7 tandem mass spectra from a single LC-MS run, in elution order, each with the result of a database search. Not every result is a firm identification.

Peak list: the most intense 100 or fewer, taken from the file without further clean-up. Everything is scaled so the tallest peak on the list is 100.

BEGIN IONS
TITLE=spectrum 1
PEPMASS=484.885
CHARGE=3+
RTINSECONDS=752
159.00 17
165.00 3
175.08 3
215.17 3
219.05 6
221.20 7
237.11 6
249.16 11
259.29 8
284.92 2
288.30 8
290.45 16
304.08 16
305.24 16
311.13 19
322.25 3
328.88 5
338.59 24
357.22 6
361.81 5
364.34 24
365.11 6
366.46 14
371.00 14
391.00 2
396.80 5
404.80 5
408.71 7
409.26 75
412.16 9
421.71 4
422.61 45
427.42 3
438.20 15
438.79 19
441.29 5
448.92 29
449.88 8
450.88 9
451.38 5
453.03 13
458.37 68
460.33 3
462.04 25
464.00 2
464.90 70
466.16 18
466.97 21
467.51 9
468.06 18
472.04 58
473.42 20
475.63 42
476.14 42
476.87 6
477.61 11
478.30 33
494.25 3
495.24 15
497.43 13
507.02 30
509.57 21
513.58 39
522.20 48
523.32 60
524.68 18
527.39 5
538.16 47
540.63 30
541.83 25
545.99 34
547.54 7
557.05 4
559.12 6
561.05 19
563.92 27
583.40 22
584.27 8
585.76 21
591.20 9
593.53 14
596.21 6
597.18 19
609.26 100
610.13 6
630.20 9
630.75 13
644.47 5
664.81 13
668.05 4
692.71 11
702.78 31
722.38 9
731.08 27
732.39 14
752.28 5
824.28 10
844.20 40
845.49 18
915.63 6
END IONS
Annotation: y(1) 175.08, y(2) 322.25, y(3) 409.26, y(4) 538.16, y(5) 609.26, y(6) 722.38, y(6)(2+) 361.81, y(9)(2+) 527.39, b(7) 731.08, b(7)(2+) 366.46, b(8) 844.20, b(8)(2+) 422.61, b(9)(2+) 458.37, y(2)-H2O 304.08, y(5)-H2O 591.20, b(3)-H2O 311.13, y(5) isotope 610.13
Likeliest peptide: RGDADSEIAESM(ox)R
Probability: 0.99
Monoisotopic mass: 1451.6311 Da | From protein: Elongation factor 2 (fusA, Q9HM85) | Specificity: one end was not made by the enzyme

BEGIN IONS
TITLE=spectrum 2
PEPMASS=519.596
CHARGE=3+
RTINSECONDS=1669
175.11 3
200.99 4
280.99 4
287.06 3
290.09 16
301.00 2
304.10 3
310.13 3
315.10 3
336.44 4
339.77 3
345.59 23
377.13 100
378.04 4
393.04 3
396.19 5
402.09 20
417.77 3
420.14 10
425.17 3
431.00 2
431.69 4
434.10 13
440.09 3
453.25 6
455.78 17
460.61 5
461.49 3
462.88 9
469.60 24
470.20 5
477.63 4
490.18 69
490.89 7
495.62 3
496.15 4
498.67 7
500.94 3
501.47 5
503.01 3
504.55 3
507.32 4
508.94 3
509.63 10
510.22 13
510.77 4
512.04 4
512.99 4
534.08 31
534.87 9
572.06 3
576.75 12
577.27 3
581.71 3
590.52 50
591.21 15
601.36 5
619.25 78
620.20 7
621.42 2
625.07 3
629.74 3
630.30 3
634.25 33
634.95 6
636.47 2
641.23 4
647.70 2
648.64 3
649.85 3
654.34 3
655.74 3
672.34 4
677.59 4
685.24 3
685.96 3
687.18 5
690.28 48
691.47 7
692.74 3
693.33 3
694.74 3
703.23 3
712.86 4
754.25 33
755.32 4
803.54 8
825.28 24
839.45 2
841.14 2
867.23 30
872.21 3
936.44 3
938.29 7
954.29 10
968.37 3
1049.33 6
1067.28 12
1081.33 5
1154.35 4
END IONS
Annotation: y(1) 175.11, y(2) 290.09, y(3) 377.13, y(4) 490.18, y(5) 619.25, y(6) 690.28, y(6)(2+) 345.59, y(7)(2+) 402.09, b(7) 754.25, b(8) 867.23, b(8)(2+) 434.10, b(9)(2+) 469.60, b(10)(2+) 534.08, b(11)(2+) 590.52, b(12)(2+) 634.25, y(3) isotope 378.04, y(5) isotope 620.20, y(6) isotope 691.47, b(7) isotope 755.32
Likeliest peptide: ITHDMGVIAEISDR
Probability: 0.99
Monoisotopic mass: 1555.7664 Da | From protein: Nickel import system ATP-binding protein NikD (oppD2, Q9HMX2) | Specificity: one end was not made by the enzyme

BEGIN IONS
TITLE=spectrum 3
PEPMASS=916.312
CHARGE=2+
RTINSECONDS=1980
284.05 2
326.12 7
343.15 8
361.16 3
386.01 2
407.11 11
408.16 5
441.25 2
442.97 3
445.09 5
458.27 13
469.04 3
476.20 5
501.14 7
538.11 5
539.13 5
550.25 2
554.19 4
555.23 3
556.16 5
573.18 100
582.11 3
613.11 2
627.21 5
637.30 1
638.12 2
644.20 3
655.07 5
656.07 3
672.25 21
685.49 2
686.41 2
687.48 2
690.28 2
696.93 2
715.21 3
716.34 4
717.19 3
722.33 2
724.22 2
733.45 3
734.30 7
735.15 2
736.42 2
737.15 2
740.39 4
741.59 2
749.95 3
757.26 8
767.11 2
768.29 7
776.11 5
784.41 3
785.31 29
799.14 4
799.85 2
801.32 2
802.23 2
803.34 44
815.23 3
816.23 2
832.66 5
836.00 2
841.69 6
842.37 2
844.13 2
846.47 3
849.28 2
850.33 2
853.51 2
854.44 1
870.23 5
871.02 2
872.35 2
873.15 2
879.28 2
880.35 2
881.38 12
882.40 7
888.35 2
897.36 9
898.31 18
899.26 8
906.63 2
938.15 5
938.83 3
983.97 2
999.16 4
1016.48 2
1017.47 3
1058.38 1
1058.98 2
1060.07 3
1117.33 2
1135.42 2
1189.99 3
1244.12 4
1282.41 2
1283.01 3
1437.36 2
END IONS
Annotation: b(14) 1135.42, b(18) 1437.36, b(8)-H2O 627.21, b(10)-H2O 815.23, b(11)-H2O 872.35, b(14)-H2O 1117.33, b(10)-H2O isotope 816.23
Likeliest peptide: GDDDGGAGGMGGGMGGGMGGMM
Probability: 0.60

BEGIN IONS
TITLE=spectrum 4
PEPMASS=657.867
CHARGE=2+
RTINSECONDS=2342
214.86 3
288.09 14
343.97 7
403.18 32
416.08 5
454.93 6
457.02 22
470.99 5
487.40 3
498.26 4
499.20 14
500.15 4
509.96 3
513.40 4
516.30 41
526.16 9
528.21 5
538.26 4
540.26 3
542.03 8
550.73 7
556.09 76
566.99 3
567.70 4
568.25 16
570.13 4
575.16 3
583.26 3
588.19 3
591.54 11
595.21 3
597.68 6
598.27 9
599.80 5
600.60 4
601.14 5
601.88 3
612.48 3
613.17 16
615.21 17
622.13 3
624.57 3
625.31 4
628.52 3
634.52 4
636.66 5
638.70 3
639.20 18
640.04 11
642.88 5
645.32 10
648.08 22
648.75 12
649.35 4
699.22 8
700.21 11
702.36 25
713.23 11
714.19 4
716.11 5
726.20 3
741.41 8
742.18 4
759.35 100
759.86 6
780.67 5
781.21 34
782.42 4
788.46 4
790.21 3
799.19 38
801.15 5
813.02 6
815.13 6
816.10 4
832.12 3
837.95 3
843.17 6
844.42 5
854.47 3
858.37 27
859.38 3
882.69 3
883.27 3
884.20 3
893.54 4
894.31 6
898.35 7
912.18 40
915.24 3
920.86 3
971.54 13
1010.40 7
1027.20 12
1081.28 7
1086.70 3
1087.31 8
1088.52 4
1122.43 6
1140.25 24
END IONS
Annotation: y(2) 288.09, y(3) 403.18, y(4) 516.30, y(5) 615.21, y(6) 702.36, y(7) 759.35, y(8) 858.37, y(9) 971.54, b(2) 214.86, b(3) 343.97, b(4) 457.02, b(5) 556.09, b(6) 613.17, b(7) 700.21, b(8) 799.19, b(9) 912.18, b(10) 1027.20, b(11) 1140.25, y(4)-H2O 498.26, y(4)-NH3 499.20, y(5)-NH3 598.27, y(7)-H2O 741.41, b(5)-H2O 538.26, b(6)-H2O 595.21, b(8)-H2O 781.21, b(9)-H2O 894.31, b(11)-H2O 1122.43, a(5) 528.21, p-H2O(2+) 648.75, y(4)-NH3 isotope 500.15, y(8) isotope 859.38
Likeliest peptide: DVELVGSVIDIR
Probability: 0.99
Monoisotopic mass: 1313.7191 Da | Specificity: one end was not made by the enzyme

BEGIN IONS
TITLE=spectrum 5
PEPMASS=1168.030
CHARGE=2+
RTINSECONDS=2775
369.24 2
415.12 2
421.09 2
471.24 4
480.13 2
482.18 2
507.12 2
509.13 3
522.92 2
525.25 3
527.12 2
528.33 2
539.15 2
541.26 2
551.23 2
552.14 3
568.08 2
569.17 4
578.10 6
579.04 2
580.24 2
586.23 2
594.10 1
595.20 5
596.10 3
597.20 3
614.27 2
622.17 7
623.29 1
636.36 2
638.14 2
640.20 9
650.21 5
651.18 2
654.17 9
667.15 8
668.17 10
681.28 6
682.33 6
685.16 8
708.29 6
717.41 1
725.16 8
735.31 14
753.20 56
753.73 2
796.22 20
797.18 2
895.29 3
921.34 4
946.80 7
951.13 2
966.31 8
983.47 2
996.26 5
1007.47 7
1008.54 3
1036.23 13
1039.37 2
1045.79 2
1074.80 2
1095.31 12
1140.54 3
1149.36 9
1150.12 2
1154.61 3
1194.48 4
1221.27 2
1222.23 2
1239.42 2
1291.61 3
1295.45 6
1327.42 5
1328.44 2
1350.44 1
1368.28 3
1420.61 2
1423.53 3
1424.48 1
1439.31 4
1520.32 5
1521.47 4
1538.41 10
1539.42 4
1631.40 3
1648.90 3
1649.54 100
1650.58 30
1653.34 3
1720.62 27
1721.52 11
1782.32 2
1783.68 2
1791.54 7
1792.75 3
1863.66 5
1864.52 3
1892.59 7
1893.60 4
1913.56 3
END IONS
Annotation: y(3) 421.09, y(4) 552.14, y(5) 681.28, y(6) 796.22, y(7) 895.29, y(8) 966.31, y(9) 1095.31, y(10) 1194.48, y(11) 1295.45, y(12) 1423.53, y(14) 1649.54, y(15) 1720.62, y(16) 1791.54, y(17) 1892.59, y(17)(2+) 946.80, b(7) 685.16, b(10) 1039.37, b(11) 1140.54, b(12) 1239.42, b(15) 1538.41, b(18) 1913.56, b(5)-H2O 525.25, b(6)-NH3 597.20, b(7)-H2O 667.15, b(7)-NH3 668.17, y(6) isotope 797.18, y(12) isotope 1424.48, b(15) isotope 1539.42, y(14) isotope 1650.58, y(15) isotope 1721.52, y(17) isotope 1893.60
Likeliest peptide: ENVVTAAPEQTVEAVDEMMDR as its M+1 isotope
Probability: 0.99
Monoisotopic mass: 2333.0515 Da | From protein: Inosine-5'-monophosphate dehydrogenase (guaB, Q9HQU4)

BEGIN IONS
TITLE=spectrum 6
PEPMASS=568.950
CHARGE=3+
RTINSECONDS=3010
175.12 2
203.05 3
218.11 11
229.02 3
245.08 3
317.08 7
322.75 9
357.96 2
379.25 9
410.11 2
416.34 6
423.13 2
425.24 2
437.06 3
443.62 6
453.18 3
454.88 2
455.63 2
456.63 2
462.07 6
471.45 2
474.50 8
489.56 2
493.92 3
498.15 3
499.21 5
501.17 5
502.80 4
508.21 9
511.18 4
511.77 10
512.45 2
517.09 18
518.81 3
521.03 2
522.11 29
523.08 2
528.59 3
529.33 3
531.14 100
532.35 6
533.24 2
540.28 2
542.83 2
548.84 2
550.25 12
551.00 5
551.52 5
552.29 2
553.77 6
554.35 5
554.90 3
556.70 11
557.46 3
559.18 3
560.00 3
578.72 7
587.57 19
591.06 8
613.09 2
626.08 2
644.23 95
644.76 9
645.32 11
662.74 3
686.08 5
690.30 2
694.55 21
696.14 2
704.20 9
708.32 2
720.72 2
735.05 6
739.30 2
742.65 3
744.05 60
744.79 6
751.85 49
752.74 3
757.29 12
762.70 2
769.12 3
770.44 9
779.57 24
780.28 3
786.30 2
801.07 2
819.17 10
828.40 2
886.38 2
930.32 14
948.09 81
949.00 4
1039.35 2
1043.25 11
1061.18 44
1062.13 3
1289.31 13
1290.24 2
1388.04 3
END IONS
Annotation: y(2) 218.11, y(3) 317.08, y(5) 531.14, y(6) 644.23, y(6)(2+) 322.75, y(7) 757.29, y(7)(2+) 379.25, y(8) 886.38, y(8)(2+) 443.62, y(9)(2+) 501.17, y(13)(2+) 708.32, y(14)(2+) 751.85, b(2) 203.05, b(5) 462.07, b(6) 591.06, b(7) 704.20, b(8) 819.17, b(8)(2+) 410.11, b(9) 948.09, b(9)(2+) 474.50, b(10) 1061.18, b(11)(2+) 587.57, b(12) 1289.31, b(13)(2+) 694.55, b(14)(2+) 744.05, b(15)(2+) 779.57, b(9)-H2O 930.32, b(10)-H2O 1043.25, b(10)-H2O(2+) 522.11, b(9) isotope 949.00, b(10) isotope 1062.13, b(12) isotope 1290.24
Likeliest peptide: AMSGDELDEILDVVAK
Probability: 0.99
Monoisotopic mass: 1703.8288 Da | From protein: DNA-directed RNA polymerase subunit Rpo4 (rpoF, Q9HQG9) | Specificity: one end was not made by the enzyme

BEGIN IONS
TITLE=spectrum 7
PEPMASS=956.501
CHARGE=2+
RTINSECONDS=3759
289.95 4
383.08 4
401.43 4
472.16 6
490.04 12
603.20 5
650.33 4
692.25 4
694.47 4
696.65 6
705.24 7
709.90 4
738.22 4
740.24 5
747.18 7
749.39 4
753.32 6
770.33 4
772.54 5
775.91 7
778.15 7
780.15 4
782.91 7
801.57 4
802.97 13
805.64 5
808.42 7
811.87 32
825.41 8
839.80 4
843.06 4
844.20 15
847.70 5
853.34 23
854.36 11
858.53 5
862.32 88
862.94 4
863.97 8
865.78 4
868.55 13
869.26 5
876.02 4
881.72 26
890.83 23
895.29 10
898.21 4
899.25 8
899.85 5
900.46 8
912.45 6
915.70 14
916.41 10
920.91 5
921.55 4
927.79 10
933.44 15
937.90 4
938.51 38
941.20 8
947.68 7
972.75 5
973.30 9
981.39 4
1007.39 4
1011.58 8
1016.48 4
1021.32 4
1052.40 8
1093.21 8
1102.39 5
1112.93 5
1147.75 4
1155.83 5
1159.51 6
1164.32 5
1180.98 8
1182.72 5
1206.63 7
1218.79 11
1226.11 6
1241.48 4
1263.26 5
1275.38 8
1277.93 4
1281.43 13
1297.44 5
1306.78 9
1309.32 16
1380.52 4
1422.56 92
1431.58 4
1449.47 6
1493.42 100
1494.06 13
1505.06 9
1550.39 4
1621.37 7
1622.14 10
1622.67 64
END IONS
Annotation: y(3) 289.95, y(5) 490.04, y(8) 853.34, y(12) 1281.43, y(13) 1380.52, b(12) 1309.32, b(13) 1422.56, b(14) 1493.42, b(15) 1622.67, b(15)(2+) 811.87, b(16)(2+) 862.32, b(17)(2+) 890.83, y(5)-H2O 472.16, a(9) 916.41, y(8) isotope 854.36
Likeliest peptide: SEDLSVTVIDHILAETGL
Probability: 0.95
Monoisotopic mass: 1910.9837 Da | Specificity: one end was not made by the enzyme

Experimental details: The study covers Halobacterium salinarum and Homo sapiens. The study monitors systematic precursor mass shifts in high-resolution LC-MS/MS proteomics data, using tryptic digests of Halobacterium salinarum NRC-1 lysates, including a gas vesicle-depleted lysate, and human lung adenocarcinoma cell line lysates. This run is a gas vesicle-depleted lysate of H. salinarum NRC-1. Experimental condition: strain: NRC-1; material: gas vesicle-depleted cell lysate; medium: complex Halobacterium medium with trace metals (CM+). Proteins were proteolysed with trypsin. Spectra were recorded on LTQ Orbitrap using CID fragmentation. Fragment masses are of low resolution, good to about 0.5 m/z.